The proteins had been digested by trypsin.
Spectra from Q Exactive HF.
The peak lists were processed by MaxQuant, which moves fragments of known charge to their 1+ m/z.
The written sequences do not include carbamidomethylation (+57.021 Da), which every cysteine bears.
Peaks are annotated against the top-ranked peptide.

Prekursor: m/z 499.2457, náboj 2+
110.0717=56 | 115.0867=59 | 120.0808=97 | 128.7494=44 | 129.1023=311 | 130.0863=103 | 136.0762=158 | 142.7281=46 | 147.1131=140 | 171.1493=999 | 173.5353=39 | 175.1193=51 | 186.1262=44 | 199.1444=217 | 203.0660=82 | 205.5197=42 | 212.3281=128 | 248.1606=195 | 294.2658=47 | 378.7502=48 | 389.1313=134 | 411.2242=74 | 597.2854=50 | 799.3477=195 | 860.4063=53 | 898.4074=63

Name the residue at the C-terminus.
Lysine, K.

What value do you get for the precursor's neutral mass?
Evaluating 2 × (m/z − 1.00728) gives 996.477 Da.

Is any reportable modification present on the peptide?
Modifications to report: none.

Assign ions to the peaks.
{"y1 +K": 147.11, "y2 +T": 248.16, "y3 +Y": 411.22, "y5 +AD": 597.29, "y7 +SD": 799.35, "b2 +VV": 199.14, "y1-H2O": 129.10, "y1-NH3": 130.09, "a2": 171.15, "SD internal": 203.07, "SDAD internal": 389.13, "Y immonium": 136.08}

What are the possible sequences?
VVSDADYTK
Estimated probability: 0.99

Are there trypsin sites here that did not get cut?
No missed sites.